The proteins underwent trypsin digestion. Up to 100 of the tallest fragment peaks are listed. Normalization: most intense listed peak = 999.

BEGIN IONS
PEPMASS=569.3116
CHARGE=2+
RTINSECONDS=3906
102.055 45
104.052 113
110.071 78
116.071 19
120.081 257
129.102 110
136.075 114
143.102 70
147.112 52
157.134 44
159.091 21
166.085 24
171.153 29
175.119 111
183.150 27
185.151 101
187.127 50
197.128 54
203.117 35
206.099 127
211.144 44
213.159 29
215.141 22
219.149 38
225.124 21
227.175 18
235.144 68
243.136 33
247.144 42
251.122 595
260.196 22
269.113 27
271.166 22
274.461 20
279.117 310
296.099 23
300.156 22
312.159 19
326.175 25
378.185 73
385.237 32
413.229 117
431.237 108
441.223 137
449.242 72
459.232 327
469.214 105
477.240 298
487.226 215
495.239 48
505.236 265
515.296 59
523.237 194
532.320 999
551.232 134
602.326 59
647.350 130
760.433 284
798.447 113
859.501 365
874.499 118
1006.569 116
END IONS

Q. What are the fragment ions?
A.
y1	175.119
y4	532.320
y5	647.350
y6	760.433
y7	859.501
y8	1006.569
b2	279.117
b3	378.185
y4-NH3	515.296
a2	251.122
internal-PI-CO	183.150
internal-PI	211.144
internal-VL	213.159
internal-FV-CO	219.149
internal-FV	247.144
imm M	104.052
imm F	120.081

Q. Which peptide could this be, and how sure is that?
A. MFVLDPIFR
Certainty: firm, 99%

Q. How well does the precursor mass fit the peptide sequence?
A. Error in ppm: +3.0 (calculated m/z 569.3099).

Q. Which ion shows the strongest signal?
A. At m/z 532.320: y4, corresponding to the last 4 residues (PIFR), charge 1+.

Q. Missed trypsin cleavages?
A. Missed sites: 0.

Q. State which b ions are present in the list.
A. b2 and b3.